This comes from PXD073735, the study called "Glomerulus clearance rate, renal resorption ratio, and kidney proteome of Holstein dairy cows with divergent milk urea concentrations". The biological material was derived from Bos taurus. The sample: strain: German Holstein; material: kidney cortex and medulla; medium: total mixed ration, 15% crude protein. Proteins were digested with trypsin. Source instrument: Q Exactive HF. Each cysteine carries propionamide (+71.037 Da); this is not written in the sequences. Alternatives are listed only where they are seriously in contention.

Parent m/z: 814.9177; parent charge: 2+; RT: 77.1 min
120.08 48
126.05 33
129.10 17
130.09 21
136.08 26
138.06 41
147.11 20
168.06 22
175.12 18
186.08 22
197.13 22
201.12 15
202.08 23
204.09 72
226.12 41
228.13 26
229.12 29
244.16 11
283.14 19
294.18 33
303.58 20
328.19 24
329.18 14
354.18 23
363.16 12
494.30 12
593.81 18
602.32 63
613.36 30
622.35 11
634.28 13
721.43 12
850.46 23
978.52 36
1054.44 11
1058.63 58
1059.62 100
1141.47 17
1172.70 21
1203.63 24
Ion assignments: 147.11 -> y1 +K, 294.18 -> y2 +F, 494.30 -> y4 +SI, 622.35 -> y5 +Q, 721.43 -> y6 +V, 850.46 -> y7 +E, 978.52 -> y8 +Q, 1203.63 -> y10 +PQ, 602.32 -> y10²⁺, 129.10 -> y1-H2O, 130.09 -> y1-NH3, 593.81 -> y10-NH3²⁺, 634.28 -> b6-NH3, 197.13 -> a2, 329.18 -> internal-QSI, 354.18 -> internal-PQQ, 120.08 -> immonium F
Sequence: [-17.0265]-QLSNPQQEVQSIFK [secure, 99%]
Chemical formula: C72H113N19O24; Calculated monoisotopic mass: 1627.8206 Da; Matched intensity: 37%; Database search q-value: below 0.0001; Species: Bos taurus; Neutral mass: 1627.821 Da